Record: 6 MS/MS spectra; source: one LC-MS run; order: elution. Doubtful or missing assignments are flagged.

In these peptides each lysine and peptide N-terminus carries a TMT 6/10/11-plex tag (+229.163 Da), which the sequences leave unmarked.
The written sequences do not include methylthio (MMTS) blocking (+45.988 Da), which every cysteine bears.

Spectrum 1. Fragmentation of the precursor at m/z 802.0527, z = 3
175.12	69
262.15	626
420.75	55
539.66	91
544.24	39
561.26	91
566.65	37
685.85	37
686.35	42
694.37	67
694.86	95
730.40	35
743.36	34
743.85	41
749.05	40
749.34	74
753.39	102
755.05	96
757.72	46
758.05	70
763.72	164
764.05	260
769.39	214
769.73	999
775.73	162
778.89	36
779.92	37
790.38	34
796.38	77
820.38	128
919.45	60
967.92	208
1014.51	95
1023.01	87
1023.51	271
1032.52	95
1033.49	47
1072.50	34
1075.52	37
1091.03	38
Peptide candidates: {"TRRQS(ph)SGSTTNVASTPSDSR": "possible, 40%", "T(ph)RRQSSGSTTNVASTPSDSR": "unlikely, 35%"}
Fragment annotation for the first candidate: 175.12: y1; 262.15: y2; 561.26: y5; 749.34: y7; 820.38: y8; 919.45: y9; 1033.49: y10; 743.36: b11++; 544.24: y5-NH3; 420.75: b5-H3PO4++; 694.37: b11-H3PO4++; 1023.01: b18-H3PO4++; 769.39: precursor-H3PO4+++; 796.38: precursor-NH3+++; 694.86: b11-H3PO4++ isotope; 743.85: b11++ isotope

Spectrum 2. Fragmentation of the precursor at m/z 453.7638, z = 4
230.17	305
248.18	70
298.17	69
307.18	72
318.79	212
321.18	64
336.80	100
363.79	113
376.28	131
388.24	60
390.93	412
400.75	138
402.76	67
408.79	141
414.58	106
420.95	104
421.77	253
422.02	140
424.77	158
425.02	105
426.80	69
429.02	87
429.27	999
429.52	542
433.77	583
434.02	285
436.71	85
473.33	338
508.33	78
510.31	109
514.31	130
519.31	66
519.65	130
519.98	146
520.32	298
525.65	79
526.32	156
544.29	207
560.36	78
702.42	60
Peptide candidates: {"SASS(ph)PKRSPK": "likely, 75%", "SAS(ph)SPKRSPK": "unlikely, 20%"}
Fragment annotation for the first candidate: 376.28: y1; 473.33: y2; 560.36: y3; 390.93: y6+++; 388.24: b2; 544.29: b4-H3PO4; 429.27: precursor-H3PO4++++; 230.17: intact tag; 429.52: precursor-H3PO4++++ isotope

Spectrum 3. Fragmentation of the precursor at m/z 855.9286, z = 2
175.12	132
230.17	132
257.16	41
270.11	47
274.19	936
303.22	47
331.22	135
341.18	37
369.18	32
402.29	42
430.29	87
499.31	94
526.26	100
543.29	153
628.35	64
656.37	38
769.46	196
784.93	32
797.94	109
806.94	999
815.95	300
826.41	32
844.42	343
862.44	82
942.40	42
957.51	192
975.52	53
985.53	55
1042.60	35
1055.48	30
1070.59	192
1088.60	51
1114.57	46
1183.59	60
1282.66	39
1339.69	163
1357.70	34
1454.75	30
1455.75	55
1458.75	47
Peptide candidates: {"TVS(ph)ETDIIPGDVR": "confident, 99%"}
Formula: C67[13C]4H121N17[15N]O28P; Order not shown by the fragments: T5-D6, P9-D11
Fragment annotation: 175.12: y1; 274.19: y2; 543.29: y5; 656.37: y6; 769.46: y7; 985.53: y9; 1114.57: y10; 331.22: b1; 430.29: b2; 942.40: b6; 1055.48: b7; 257.16: y2-NH3; 526.26: y5-NH3; 1183.59: y11-H3PO4; 1282.66: y12-H3PO4; 499.31: b3-H3PO4; 628.35: b4-H3PO4; 844.42: b6-H3PO4; 957.51: b7-H3PO4; 1070.59: b8-H3PO4; 1339.69: b11-H3PO4; 303.22: a1; 402.29: a2; 806.94: precursor-H3PO4++; 270.11: PGD internal; 369.18: PGDV internal; 230.17: intact tag

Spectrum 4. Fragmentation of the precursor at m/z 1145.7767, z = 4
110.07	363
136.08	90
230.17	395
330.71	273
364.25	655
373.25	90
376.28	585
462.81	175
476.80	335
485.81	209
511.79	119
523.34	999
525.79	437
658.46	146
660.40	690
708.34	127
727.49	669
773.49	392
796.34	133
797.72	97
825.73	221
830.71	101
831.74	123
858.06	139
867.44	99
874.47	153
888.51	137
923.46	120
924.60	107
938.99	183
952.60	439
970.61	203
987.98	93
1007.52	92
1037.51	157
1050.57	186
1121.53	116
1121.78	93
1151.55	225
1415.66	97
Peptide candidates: {"AKS(ph)PQPPVEEEDEHFDDTVVCLDTYNCDLHFK": "probable, 90%"}
Formula: C188[13C]12H303N43[15N]3O66PS4; Order not shown by the fragments: A1-K2, S3-Q5, P6-D12, H14-D23, T24-Y25
Fragment annotation: 376.28: y1; 523.34: y2; 660.40: y3; 330.71: y3++; 773.49: y4; 888.51: y5; 1037.51: y6; 1151.55: y7; 1415.66: y9; 708.34: y9++; 658.46: b2; 1050.57: b5; 525.79: b5++; 923.46: b12++; 987.98: b13++; 727.49: b3-H3PO4; 364.25: b3-H3PO4++; 952.60: b5-H3PO4; 476.80: b5-H3PO4++; 874.47: b12-H3PO4++; 938.99: b13-H3PO4++; 1007.52: b14-H3PO4++; 1121.53: b15-NH3++; 110.07: H immonium; 136.08: Y immonium; 230.17: intact tag

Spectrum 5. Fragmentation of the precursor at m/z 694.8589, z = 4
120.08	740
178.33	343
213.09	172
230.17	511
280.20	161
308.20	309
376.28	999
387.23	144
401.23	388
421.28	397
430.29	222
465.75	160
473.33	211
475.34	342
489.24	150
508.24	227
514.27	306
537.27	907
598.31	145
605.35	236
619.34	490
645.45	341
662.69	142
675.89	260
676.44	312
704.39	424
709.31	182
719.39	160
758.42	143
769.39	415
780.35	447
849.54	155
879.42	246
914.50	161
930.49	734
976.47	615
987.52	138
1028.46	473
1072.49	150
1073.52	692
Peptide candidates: {"GPPPGS(ph)PEPPILLAAPPVASACLGGR": "probable, 90%"}
Formula: C118[13C]4H200N30[15N]O36PS2; Order not shown by the fragments: G1-E8, P9-A15, S20-R26
Fragment annotation: 709.31: y7; 780.35: y8; 879.42: y9; 976.47: y10; 1073.52: y11; 537.27: y11++; 1028.46: b8; 704.39: b6-H3PO4; 930.49: b8-H3PO4; 308.20: PPI internal; 421.28: PPIL internal; 230.17: intact tag

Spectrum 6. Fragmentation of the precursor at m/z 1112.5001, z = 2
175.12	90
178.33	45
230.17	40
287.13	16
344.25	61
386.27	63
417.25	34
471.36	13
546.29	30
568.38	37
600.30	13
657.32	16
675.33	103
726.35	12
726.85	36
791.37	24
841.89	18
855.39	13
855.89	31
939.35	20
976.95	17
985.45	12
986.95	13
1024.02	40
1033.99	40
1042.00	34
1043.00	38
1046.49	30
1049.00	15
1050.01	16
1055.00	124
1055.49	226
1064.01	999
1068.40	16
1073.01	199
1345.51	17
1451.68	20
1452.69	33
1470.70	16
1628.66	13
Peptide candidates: {"RLS(ph)TIFEECDEELER": "likely, 75%", "RLST(ph)IFEECDEELER": "unlikely, 20%"}
Fragment annotation for the first candidate: 175.12: y1; 417.25: y3; 546.29: y4; 675.33: y5; 939.35: y7; 1068.40: y8; 386.27: b1; 287.13: y2-NH3; 657.32: y5-H2O; 568.38: b3-H3PO4; 1451.68: b10-H3PO4; 726.35: b10-H3PO4++; 855.39: b12-H3PO4++; 471.36: a2; 230.17: intact tag; 1452.69: b10-H3PO4 isotope

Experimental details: Derived from Mus musculus. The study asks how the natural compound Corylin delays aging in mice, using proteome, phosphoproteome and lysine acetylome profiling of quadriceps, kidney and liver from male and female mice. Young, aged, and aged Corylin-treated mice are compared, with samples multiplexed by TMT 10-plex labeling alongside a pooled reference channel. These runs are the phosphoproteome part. Recorded for this sample: strain: C57BL/6J; material: quadriceps muscle; extract: TiO2 phosphopeptide enrichment (acetyl-lysine flow-through); sex: male; mixed groups: young, aged, aged + Corylin, pooled reference. Proteins were digested with trypsin. Analysis was carried out on Orbitrap Fusion Lumos.